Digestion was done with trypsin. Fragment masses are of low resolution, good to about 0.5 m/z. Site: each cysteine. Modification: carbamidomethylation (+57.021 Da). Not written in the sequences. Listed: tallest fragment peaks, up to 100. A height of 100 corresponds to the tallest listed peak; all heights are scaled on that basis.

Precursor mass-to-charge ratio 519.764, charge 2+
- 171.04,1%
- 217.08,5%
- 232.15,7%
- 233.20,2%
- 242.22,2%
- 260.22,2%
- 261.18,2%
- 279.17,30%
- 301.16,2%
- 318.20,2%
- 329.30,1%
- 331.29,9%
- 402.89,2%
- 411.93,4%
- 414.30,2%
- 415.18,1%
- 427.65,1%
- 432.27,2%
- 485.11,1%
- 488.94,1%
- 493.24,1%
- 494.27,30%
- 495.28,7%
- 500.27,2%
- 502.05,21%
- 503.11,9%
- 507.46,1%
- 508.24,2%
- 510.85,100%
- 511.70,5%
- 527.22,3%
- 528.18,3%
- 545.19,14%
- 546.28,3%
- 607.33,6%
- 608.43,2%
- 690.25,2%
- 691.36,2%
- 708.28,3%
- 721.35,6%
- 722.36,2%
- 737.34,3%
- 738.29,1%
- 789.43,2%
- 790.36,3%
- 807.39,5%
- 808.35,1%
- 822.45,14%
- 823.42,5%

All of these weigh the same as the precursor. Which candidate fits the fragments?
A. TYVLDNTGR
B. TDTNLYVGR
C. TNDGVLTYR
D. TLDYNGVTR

B; TDTNLYVGR. Matched ions (b and y): 2 for A, 13 for B, 4 for C and 5 for D.

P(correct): 0.99
Peak labels: 510.85 = p-H2O++ | 494.27 = y4+ | 822.45 = y7+ | 545.19 = b5+ | 331.29 = y3+ | 495.28 = y4+ iso1 | 232.15 = y2+ | 721.35 = y6+ | 607.33 = y5+ | 217.08 = b2+ | 823.42 = y7+ iso1 | 807.39 = b7+ | 411.93 = y7++ | 708.28 = b6+ | 528.18 = b5-NH3+ | 527.22 = b5-H2O+ | 790.36 = b7-NH3+ | 546.28 = b5+ iso1 | 414.30 = b4-H2O+ | 789.43 = b7-H2O+ | 690.25 = b6-H2O+ | 318.20 = b3+ | 722.36 = y6+ iso1 | 608.43 = y5+ iso1 | 808.35 = b7+ iso1